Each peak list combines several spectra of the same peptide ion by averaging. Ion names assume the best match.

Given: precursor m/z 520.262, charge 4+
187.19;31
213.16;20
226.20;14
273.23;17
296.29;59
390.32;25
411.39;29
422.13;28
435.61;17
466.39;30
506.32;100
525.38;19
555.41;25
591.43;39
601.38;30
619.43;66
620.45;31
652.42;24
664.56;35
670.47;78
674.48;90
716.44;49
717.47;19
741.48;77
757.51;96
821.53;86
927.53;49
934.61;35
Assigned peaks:
b2-NH3 213.16
y4 2+ 273.23
b4 506.32
y13 3+ 525.38
b5-H2O 601.38
b5 619.43
b5 iso1 620.45
y5 674.48
b6-NH3 716.44
b6-NH3 iso1 717.47
y6 821.53
y7 934.61
First choice: KTM[Oxidation]EINPENAIM[Oxidation]EELRK (90%)
Modified residues: oxidation on M3 and oxidation on M12
Intensity explained: 46%
Cleavages seen: 6 of 16
Residues the ladder does not order: K1-E4, N6-A10, E14-K17

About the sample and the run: Species: Zea mays. Dissociation method: HCD. Fragments were measured at unit resolution, so match them within 0.5 m/z.